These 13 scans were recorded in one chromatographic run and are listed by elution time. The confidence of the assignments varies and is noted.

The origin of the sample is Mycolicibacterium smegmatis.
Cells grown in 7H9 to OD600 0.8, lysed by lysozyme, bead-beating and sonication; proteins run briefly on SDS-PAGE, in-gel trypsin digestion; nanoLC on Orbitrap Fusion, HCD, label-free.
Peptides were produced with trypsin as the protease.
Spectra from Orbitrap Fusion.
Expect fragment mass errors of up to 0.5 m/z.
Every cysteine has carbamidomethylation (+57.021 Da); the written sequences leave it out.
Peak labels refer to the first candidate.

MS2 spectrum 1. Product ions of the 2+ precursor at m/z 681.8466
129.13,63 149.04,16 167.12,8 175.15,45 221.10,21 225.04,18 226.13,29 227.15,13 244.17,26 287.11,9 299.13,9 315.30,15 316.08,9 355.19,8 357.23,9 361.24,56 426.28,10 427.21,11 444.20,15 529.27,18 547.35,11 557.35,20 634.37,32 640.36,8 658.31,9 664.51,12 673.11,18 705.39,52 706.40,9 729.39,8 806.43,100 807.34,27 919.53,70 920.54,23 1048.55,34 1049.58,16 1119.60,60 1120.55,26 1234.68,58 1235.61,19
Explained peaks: [(705.39, "y(7)"), (806.43, "y(8) +T"), (357.23, "b(3) +SLR"), (557.35, "b(5) +EA"), (658.31, "b(6) +T"), (444.20, "b(8)++ +DN"), (640.36, "b(6)-H2O"), (529.27, "a(5)"), (673.11, "prec-H2O++"), (706.40, "y(7) isotope"), (807.34, "y(8) isotope")]
Shortlist:
#1 SLREATDNTATLA, 0.90

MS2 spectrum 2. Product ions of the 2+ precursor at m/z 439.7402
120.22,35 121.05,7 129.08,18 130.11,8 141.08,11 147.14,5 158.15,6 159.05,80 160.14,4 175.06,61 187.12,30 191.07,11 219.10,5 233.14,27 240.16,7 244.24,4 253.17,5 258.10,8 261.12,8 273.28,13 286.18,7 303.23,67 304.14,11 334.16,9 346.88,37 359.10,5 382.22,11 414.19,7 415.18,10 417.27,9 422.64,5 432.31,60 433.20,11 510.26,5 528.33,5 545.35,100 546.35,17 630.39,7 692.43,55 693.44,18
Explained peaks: [(175.06, "y(1) +R"), (303.23, "y(2) +K"), (432.31, "y(3) +E"), (545.35, "y(4) +L"), (273.28, "y(4)++"), (692.43, "y(5) +F"), (346.88, "y(5)++"), (382.22, "y(6)++ +A"), (187.12, "b(2) +DA"), (334.16, "b(3) +F"), (158.15, "y(1)-NH3"), (286.18, "y(2)-NH3"), (414.19, "y(3)-H2O"), (415.18, "y(3)-NH3"), (528.33, "y(4)-NH3"), (159.05, "a(2)"), (120.22, "immonium F"), (433.20, "y(3) isotope"), (546.35, "y(4) isotope"), (693.44, "y(5) isotope")]
Shortlist:
#1 DAFLEKR, 0.99

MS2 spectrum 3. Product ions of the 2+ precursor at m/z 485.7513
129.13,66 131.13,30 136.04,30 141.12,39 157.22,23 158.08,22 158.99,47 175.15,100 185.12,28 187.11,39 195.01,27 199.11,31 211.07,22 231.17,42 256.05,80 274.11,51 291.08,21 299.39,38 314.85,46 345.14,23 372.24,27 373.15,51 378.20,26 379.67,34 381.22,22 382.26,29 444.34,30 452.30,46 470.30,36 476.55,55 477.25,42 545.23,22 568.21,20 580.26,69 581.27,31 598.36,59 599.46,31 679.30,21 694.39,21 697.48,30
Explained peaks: [(175.15, "y(1) +R"), (444.34, "y(4) +ATP"), (598.36, "y(6) +GP"), (157.22, "y(1)-H2O"), (580.26, "b(7)-H2O"), (345.14, "a(4)"), (373.15, "b(4) or y(3)"), (476.55, "prec-H2O++"), (581.27, "b(7)-H2O isotope"), (599.46, "y(6) isotope")]
Shortlist:
#1 IGDSGPATPR, 0.90

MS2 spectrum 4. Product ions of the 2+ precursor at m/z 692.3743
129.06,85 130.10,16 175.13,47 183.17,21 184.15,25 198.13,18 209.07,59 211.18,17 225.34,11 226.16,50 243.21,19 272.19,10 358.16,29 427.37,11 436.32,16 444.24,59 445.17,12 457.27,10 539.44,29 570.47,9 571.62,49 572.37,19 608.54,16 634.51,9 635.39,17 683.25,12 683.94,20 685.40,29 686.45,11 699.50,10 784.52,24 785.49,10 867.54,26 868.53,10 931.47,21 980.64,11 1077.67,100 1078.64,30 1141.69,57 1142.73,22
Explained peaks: [(175.13, "y(1) +R"), (444.24, "y(4) +PGD"), (572.37, "y(5) +Q"), (685.40, "y(6) +L"), (784.52, "y(7) +V"), (931.47, "y(8) +M(ox)"), (1141.69, "y(10) +PL"), (571.62, "y(10)++"), (635.39, "y(11)++ +K"), (243.21, "b(2) +NK"), (699.50, "b(6)"), (272.19, "y(2)-H2O"), (457.27, "y(8)-H2O++"), (226.16, "b(2)-NH3"), (436.32, "b(4)-NH3"), (1077.67, "b(10)-NH3"), (683.25, "prec-H2O++"), (445.17, "y(4) isotope"), (686.45, "y(6) isotope"), (785.49, "y(7) isotope"), (1078.64, "b(10)-NH3 isotope"), (1142.73, "y(10) isotope")]
Shortlist:
#1 NKPLM(ox)VLQPGDR, 0.99

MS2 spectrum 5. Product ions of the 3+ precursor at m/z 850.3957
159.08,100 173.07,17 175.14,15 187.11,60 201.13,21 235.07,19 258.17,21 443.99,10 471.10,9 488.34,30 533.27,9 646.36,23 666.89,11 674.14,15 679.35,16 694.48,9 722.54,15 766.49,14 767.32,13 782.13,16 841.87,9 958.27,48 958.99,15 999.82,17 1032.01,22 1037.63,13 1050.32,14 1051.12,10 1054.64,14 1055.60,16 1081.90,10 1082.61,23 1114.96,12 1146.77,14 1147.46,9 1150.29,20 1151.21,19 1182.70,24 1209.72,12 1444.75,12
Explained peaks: [(175.14, "y(1) +R"), (488.34, "y(4) +TLV"), (766.49, "y(6) +YD"), (1037.63, "y(9) +ASI"), (1209.72, "y(11) +GD"), (674.14, "y(12)++ +H"), (722.54, "y(13)++ +P"), (958.27, "y(17)++"), (1146.77, "y(20)++ +ETM(ox)"), (187.11, "b(2) +SV"), (258.17, "b(3) +A"), (782.13, "y(14)-H2O++"), (159.08, "a(2)"), (1081.90, "b(20)++ or y(19)++")]
Shortlist:
#1 SVAETM(ox)GNYHPHGDASIYDTLVR, 0.99

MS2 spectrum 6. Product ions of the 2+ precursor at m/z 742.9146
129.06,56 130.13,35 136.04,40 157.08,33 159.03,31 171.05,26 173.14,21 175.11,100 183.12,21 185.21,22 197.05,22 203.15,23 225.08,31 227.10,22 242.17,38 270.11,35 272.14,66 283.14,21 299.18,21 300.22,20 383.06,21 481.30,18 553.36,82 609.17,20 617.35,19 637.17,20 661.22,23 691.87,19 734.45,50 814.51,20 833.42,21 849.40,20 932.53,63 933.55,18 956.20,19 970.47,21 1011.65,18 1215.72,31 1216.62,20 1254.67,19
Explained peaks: [(175.11, "y(1) +R"), (637.17, "y(5)"), (833.42, "y(7) +PV"), (932.53, "y(8) +V"), (1215.72, "y(11) +PAD"), (270.11, "b(2) +RL"), (553.36, "b(5) +PAD"), (1011.65, "b(9)"), (157.08, "y(1)-H2O"), (129.06, "a(1)"), (242.17, "a(2)"), (136.04, "immonium Y"), (933.55, "y(8) isotope"), (1216.62, "y(11) isotope")]
Shortlist:
#1 RLPADVPVYGLER, 0.99

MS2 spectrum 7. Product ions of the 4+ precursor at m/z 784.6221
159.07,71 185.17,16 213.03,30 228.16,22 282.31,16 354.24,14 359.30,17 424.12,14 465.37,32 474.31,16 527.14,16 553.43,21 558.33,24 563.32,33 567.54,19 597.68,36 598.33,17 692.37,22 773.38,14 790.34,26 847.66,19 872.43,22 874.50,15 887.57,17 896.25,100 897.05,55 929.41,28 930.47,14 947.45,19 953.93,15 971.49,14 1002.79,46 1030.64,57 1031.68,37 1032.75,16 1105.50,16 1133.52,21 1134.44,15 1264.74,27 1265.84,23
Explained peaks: [(1030.64, "y(9)"), (1264.74, "y(11) +PH"), (790.34, "y(14)++ +AEN"), (527.14, "y(14)+++"), (847.66, "y(15)++ +D"), (896.25, "y(16)++ +P"), (597.68, "y(16)+++"), (953.93, "y(17)++ +D"), (563.32, "b(5)"), (282.31, "b(5)++"), (692.37, "b(6) +E"), (947.45, "b(9) +PGT"), (474.31, "b(9)++"), (1133.52, "b(10) +W"), (567.54, "b(10)++"), (929.41, "y(25)+++ or b(9)-H2O"), (159.07, "immonium W"), (1031.68, "y(9) isotope"), (1134.44, "b(10) isotope")]
Shortlist:
#1 HRGPDEPGTWPDPDAENPHPEVVLGFNR, 0.99

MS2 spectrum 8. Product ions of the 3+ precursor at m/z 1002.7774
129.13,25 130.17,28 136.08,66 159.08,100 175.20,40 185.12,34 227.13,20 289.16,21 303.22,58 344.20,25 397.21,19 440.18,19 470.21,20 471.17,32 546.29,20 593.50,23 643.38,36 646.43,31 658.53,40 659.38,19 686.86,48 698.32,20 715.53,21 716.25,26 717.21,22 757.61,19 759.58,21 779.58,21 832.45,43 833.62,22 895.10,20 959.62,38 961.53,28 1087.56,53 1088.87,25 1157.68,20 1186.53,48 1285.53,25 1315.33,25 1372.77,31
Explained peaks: [(175.20, "y(1) +R"), (303.22, "y(2) +K"), (646.43, "y(5) +LDD"), (832.45, "y(6) +W"), (961.53, "y(7) +E"), (658.53, "y(10)++ +PEQ"), (1372.77, "y(11) +G"), (686.86, "y(11)++"), (716.25, "b(5)"), (1186.53, "b(9)"), (1285.53, "b(10) +V"), (643.38, "b(10)++"), (895.10, "b(14)++"), (959.62, "b(15)++ +E"), (227.13, "b(2)-H2O"), (698.32, "b(5)-H2O"), (136.08, "immonium Y"), (159.08, "immonium W"), (833.62, "y(6) isotope")]
Shortlist:
#1 EDRWEPEEDVYWGPEQEWLDDKR, 0.99

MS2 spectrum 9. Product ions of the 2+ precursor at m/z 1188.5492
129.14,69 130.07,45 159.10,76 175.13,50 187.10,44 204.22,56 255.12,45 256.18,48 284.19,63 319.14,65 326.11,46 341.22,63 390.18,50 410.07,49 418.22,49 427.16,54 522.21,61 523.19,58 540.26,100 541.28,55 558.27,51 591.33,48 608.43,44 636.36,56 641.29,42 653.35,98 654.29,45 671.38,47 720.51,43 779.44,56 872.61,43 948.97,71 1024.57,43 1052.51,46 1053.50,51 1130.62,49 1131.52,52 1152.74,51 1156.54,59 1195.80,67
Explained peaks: [(204.22, "y(2) +GK"), (319.14, "y(3) +D"), (418.22, "y(4) +V"), (779.44, "y(7) +DM(ox)V"), (558.27, "b(6)"), (671.38, "b(7) +I"), (129.14, "y(1)-H2O"), (540.26, "b(6)-H2O"), (653.35, "b(7)-H2O"), (654.29, "b(7)-H2O isotope")]
Shortlist:
#1 INGTATILSDADYFDDM(ox)VVDGK, 0.90

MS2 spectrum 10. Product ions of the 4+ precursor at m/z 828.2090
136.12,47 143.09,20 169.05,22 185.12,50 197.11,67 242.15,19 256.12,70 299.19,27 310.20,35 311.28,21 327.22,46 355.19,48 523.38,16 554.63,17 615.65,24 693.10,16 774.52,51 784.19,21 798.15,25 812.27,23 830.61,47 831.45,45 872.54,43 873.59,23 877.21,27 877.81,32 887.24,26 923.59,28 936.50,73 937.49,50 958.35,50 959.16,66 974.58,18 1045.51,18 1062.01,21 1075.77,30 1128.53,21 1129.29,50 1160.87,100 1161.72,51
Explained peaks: [(936.50, "y(8)"), (1062.01, "y(21)++"), (1160.87, "y(23)++ +PT"), (185.12, "b(2) +LA"), (256.12, "b(3) +A"), (355.19, "b(4) +V"), (1129.29, "b(25)-H2O++"), (937.49, "y(8) isotope")]
Shortlist:
#1 LAAVLGGVPVLPTGAGHDAGILSAHVPSAM(ox)LFVR, 0.90

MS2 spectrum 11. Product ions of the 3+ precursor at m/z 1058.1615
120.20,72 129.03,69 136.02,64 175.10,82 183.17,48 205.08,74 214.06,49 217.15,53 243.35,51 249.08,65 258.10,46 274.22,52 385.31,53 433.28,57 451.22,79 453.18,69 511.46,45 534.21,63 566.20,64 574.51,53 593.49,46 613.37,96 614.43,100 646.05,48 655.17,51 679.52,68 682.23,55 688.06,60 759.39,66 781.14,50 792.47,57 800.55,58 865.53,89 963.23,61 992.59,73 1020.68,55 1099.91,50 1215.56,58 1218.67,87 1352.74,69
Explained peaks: [(175.10, "y(1) +R"), (451.22, "y(3) +IY"), (566.20, "y(4) +D"), (679.52, "y(5) +L"), (792.47, "y(6) +L"), (992.59, "y(8) +EA"), (1352.74, "y(12)"), (1020.68, "y(18)++"), (1099.91, "y(20)++ +GT"), (205.08, "b(2) +FG"), (433.28, "y(3)-H2O"), (120.20, "immonium F"), (136.02, "immonium Y")]
Shortlist:
#1 FGFSEIM(ox)M(ox)GTLEKDTTSGTDEALLDIYR, 0.90

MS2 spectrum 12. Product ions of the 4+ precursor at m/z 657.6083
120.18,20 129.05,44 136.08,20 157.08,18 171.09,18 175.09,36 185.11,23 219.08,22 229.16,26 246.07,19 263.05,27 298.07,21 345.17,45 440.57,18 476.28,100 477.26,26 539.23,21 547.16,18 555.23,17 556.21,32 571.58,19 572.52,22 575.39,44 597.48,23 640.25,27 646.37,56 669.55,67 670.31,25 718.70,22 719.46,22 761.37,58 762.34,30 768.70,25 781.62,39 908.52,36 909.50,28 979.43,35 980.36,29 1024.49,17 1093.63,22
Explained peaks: [(175.09, "y(1) +R"), (246.07, "y(2) +A"), (345.17, "y(3) +V"), (476.28, "y(4) +M"), (575.39, "y(5) +V"), (646.37, "y(6) +A"), (761.37, "y(7) +D"), (908.52, "y(8) +F"), (979.43, "y(9) +A"), (597.48, "b(5)"), (781.62, "b(7) +AI"), (1024.49, "b(9) +EN"), (669.55, "b(12)++ +LEA"), (718.70, "b(13)++ +V"), (768.70, "b(14)++ +V"), (157.08, "y(1)-H2O"), (229.16, "y(2)-NH3"), (120.18, "immonium F"), (477.26, "y(4) isotope"), (762.34, "y(7) isotope")]
Shortlist:
#1 LEKPEAIENLEAVVLAFDAVMVAR, 0.99

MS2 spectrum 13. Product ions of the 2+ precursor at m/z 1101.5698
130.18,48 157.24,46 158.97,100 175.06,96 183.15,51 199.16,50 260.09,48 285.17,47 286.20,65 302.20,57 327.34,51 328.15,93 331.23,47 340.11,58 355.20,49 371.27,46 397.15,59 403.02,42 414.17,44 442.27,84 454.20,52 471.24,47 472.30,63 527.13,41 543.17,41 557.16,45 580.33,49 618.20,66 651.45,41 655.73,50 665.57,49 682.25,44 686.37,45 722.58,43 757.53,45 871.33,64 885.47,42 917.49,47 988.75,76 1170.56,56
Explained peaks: [(472.30, "b(5)"), (757.53, "b(8) +LAT"), (917.49, "b(9) or y(9)"), (988.75, "y(10) or b(10)")]
Shortlist:
#1 DAIDGLATCALLAATEALLGDK, 0.60
#2 something unlisted, 0.40